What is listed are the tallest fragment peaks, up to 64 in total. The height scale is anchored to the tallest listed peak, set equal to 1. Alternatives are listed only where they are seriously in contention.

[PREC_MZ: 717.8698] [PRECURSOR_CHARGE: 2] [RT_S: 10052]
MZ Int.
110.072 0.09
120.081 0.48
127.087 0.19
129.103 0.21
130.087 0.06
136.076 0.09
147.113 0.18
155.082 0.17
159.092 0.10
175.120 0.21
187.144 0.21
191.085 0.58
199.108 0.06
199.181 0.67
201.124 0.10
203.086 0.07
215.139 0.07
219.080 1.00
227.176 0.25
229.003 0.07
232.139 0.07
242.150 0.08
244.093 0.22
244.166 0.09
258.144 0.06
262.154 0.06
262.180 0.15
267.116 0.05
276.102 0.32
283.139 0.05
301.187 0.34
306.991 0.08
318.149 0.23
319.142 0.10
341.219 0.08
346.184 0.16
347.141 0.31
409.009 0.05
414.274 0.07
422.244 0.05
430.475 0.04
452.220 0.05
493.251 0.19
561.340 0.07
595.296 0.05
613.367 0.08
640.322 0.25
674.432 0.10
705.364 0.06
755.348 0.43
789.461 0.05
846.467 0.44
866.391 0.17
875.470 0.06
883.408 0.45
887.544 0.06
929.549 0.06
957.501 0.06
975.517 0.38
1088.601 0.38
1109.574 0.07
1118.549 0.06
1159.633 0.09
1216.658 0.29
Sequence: M[Oxidation]AGALEGDIFIGPK - 50% or M[Oxidation]AGALEGDLFIGPK - 50%
The I/L forms fit the peaks equally well.
Annotated peaks for the first candidate: 120.081 F immonium | 129.103 y1-H2O | 130.087 y1-NH3 | 147.113 y1 | 155.082 b2-CH4SO | 191.085 a2 | 219.080 b2 | 242.150 int. GAL | 244.166 y2 | 276.102 b3 | 283.139 b4-CH4SO | 301.187 y3 | 319.142 a4 | 347.141 b4 | 414.274 y4 | 561.340 y5 | 846.467 y8 | 957.501 y9-H2O | 975.517 y9 | 1088.601 y10 | 1159.633 y11 | 1216.658 y12

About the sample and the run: The sample analysed here came from Homo sapiens. Conditions of this sample: strain: HEK293T; material: cells; method: Q Exactive, data-dependent MS/MS. Fragmented using HCD.